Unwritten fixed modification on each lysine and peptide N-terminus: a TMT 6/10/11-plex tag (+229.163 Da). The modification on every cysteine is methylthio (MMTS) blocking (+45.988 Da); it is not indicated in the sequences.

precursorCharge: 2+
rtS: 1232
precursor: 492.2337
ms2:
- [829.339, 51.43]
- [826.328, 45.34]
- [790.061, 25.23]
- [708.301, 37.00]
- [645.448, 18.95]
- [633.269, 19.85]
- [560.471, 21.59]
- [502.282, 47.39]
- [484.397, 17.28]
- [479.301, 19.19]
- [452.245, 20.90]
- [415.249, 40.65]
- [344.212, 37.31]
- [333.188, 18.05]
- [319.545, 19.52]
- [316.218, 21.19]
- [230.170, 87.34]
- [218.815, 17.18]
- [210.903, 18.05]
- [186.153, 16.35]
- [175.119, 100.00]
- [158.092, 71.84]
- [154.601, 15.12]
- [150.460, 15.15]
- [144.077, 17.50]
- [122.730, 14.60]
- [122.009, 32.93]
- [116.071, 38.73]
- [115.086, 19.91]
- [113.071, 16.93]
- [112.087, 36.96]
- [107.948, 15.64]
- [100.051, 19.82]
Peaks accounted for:
175.119  y1
333.188  y3
344.212  b1
415.249  b2
502.282  b3
708.301  b5
158.092  y1-17
633.269  b4-18
316.218  a1
112.087  R-17 immonium
230.170  intact tag
Putative IDs:
- NASCGTR [98%]
Mods: only the fixed ones
Precursor error: +0.1 ppm
Cleavages seen: 6 of 6
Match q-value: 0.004
Protein match: Uncharacterized protein (SEC61B, A0A5F9D860)
Protein positions: 36-42
Precursor neutral mass: 982.453 Da

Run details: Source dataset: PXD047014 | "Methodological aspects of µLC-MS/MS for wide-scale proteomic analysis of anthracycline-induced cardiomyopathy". The sample originates from Oryctolagus cuniculus. The sample: strain: New Zealand White; material: left ventricular myocardium; tmt channels: daunorubicin-treated and saline control, 3 animals each. Peptides were produced with trypsin as the protease. The fragmentation method was HCD, and the measurements were made on Q Exactive.